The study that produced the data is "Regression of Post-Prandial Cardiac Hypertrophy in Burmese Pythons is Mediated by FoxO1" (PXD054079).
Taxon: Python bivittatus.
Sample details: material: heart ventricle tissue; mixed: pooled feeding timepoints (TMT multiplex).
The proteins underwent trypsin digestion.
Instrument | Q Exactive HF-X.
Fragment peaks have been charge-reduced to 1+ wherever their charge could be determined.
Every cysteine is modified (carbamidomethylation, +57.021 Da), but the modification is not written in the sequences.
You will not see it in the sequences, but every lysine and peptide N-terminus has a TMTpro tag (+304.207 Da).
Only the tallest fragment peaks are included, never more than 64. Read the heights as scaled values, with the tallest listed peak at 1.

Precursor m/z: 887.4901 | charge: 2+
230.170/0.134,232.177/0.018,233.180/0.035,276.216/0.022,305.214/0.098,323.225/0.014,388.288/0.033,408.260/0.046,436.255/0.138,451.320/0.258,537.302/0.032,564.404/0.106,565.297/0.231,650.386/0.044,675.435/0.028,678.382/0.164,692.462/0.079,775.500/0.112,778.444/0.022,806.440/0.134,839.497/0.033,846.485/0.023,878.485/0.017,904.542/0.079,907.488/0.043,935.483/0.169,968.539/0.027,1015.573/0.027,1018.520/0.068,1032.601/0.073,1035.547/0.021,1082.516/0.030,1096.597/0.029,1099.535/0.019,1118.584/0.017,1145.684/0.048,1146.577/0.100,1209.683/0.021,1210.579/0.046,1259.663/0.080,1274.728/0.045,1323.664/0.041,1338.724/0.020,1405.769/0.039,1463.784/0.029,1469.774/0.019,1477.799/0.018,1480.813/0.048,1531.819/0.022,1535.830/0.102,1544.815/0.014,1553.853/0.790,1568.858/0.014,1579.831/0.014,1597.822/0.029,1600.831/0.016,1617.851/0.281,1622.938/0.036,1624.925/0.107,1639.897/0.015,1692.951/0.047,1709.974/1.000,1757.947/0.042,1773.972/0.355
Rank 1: MEIQEM[Oxidation]QLK, 0.50; or MELQEM[Oxidation]QLK, 0.45
Assignments for the leading candidate: 305.214 cleaved tag, 408.260 a1, 436.255 b1, 451.320 y1, 537.302 a2, 564.404 y2, 565.297 b2, 650.386 a3, 675.435 y3-NH3, 678.382 b3, 692.462 y3, 775.500 y4-CH4SO, 778.444 a4, 806.440 b4, 839.497 y4, 878.485 prec-H2O^2, 904.542 y5-CH4SO, 907.488 a5, 935.483 b5, 968.539 y5, 1018.520 b6-CH4SO, 1032.601 y6-CH4SO, 1082.516 b6, 1096.597 y6, 1145.684 y7-CH4SO, 1146.577 b7-CH4SO, 1209.683 y7, 1210.579 b7, 1259.663 b8-CH4SO, 1274.728 y8-CH4SO, 1323.664 b8, 1338.724 y8, 1773.972 prec